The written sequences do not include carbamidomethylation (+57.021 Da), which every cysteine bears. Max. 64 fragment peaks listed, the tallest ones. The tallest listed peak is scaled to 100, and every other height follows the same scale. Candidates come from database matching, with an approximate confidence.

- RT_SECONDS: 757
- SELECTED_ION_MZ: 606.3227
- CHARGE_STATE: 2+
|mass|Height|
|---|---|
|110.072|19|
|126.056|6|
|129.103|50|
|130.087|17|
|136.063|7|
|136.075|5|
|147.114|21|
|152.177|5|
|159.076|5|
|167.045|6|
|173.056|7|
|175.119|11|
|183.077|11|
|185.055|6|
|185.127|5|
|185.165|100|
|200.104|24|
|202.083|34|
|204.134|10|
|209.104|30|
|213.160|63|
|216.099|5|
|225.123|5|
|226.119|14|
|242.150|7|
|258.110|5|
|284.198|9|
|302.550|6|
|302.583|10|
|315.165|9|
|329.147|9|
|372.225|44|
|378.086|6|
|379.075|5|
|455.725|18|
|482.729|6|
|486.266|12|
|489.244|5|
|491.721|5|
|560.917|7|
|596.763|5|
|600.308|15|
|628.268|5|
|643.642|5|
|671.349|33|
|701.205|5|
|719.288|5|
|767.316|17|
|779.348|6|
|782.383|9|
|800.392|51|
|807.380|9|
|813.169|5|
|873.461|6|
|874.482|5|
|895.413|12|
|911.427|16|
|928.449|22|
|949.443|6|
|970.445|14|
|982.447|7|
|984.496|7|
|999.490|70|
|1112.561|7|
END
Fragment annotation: {"147.114": "y1", "372.225": "y3", "486.266": "y4", "600.308": "y5", "671.349": "y6", "800.392": "y7", "928.449": "y8", "999.490": "y9", "1112.561": "y10", "213.160": "b2", "284.198": "b3", "129.103": "y1-18", "130.087": "y1-17", "782.383": "y7-18", "911.427": "y8-17", "455.725": "y8-18^2", "185.165": "a2", "185.127": "LA internal", "200.104": "AQ internal", "226.119": "PQ internal", "258.110": "QE internal", "329.147": "AQE internal"}
Call: VLAQEANNPQK
Confidence in the match: near certain
Molecular formula: C51H86N16O18
Theoretical neutral mass: 1210.6306 Da
Error: +0.2 ppm
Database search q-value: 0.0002
Source protein: General transcription factor IIE subunit 1 (GEV33_010500, A0A8J6HDN9)
Position in protein: 582-592
Organism: Tenebrio molitor
Measured neutral mass: 1210.631 Da
Order taken from the database: P9-Q10

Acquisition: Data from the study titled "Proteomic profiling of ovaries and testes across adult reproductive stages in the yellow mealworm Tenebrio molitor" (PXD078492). Sampled organism(s): Tenebrio molitor. The study profiles the proteomes of adult yellow mealworm gonads to follow reproductive ageing. Ovaries and testes were taken from one eclosion cohort at 1, 20 and 50 days after eclosion: newly emerged adults, peak oviposition and post-peak. Recorded for this sample: material: ovary; time: 1 days post-eclosion. Protease for the digest: trypsin. Peptides were fragmented with HCD and the spectra were recorded on Q Exactive HF.